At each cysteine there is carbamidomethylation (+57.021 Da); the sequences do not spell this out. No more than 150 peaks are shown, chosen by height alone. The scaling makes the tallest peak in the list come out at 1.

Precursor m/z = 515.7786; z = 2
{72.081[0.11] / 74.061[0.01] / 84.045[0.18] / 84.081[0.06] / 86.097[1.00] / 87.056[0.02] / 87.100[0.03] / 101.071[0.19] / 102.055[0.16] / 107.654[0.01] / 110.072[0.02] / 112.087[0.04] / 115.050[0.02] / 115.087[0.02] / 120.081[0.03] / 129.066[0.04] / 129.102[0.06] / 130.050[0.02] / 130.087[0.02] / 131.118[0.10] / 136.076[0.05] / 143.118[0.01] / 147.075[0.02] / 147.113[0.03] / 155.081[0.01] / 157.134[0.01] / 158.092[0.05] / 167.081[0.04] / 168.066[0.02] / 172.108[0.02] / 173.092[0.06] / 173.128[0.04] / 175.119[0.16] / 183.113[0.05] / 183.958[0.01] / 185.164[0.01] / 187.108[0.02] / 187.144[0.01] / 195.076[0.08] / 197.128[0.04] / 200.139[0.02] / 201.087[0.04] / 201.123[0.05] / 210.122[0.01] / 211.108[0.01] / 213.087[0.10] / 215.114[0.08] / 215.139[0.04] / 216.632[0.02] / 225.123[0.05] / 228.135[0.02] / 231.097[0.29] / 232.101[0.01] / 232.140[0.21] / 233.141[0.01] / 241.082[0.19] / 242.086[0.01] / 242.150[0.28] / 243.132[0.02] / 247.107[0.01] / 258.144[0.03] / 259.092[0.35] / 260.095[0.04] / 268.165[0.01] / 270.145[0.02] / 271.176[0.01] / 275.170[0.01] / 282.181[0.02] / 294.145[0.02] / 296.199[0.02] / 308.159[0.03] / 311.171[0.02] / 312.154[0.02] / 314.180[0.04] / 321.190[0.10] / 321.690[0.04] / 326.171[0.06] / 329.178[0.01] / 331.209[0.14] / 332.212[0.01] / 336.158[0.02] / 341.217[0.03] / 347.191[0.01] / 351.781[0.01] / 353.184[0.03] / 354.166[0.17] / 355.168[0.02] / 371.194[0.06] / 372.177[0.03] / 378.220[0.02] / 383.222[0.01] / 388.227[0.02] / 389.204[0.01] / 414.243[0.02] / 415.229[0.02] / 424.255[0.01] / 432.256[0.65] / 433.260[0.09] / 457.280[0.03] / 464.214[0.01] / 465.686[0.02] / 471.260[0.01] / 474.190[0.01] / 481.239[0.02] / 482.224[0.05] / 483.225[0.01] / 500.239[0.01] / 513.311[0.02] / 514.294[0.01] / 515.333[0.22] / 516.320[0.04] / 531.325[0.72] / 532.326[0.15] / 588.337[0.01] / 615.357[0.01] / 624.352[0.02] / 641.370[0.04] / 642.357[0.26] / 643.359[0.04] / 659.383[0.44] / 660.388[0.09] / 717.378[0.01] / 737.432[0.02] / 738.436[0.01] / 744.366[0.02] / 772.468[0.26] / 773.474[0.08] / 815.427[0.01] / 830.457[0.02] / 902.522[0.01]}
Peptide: EELQVTVGR
Match confidence: 0.99
Runners-up: none
Calculated mass: 1029.5455 Da
Precursor mass error: -2.7 ppm
Explained intensity: 79%
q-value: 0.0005
Taxon: Homo sapiens
Observed mass: 1029.543 Da
Peptide ends: one end was not made by the enzyme
Peak labels: {"72.081": "immonium V", "74.061": "immonium T", "84.045": "immonium E-H2O", "86.097": "immonium L/I", "87.100": "immonium L/I isotope", "101.071": "immonium Q", "102.055": "a1", "112.087": "immonium R-NH3", "158.092": "y1-NH3", "173.128": "int VT-CO", "175.119": "y1", "183.113": "int VT-H2O", "200.139": "int QV-CO", "201.123": "int VT", "215.114": "y2-NH3", "215.139": "int EL-CO", "216.632": "y4^2", "225.123": "int EL-H2O", "228.135": "int QV", "231.097": "a2", "232.101": "a2 isotope", "232.140": "y2", "233.141": "y2 isotope", "241.082": "b2-H2O", "242.086": "b2-H2O isotope", "242.150": "int LQ", "243.132": "int EL", "258.144": "int TVG", "259.092": "b2", "260.095": "b2 isotope", "314.180": "y3-NH3", "321.190": "y6-H2O^2", "321.690": "y6-H2O^2 isotope", "331.209": "y3", "332.212": "y3 isotope", "341.217": "int LQV", "353.184": "int ELQ-H2O", "354.166": "b3-H2O", "355.168": "b3-H2O isotope", "371.194": "int ELQ", "372.177": "b3", "378.220": "y7-NH3^2", "414.243": "y4-H2O", "415.229": "y4-NH3", "432.256": "y4", "433.260": "y4 isotope", "482.224": "b4-H2O", "483.225": "b4-H2O isotope", "500.239": "b4", "513.311": "y5-H2O", "531.325": "y5", "532.326": "y5 isotope", "641.370": "y6-H2O", "642.357": "y6-NH3", "643.359": "y6-NH3 isotope", "659.383": "y6", "660.388": "y6 isotope", "772.468": "y7", "773.474": "y7 isotope"}

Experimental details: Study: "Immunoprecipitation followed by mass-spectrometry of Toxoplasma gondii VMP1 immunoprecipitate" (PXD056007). The sample derives from Toxoplasma gondii RH. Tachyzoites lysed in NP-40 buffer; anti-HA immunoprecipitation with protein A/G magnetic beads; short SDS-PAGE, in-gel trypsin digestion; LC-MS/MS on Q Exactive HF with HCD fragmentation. For digestion, trypsin was used. Run on Q Exactive HF, fragmented with HCD.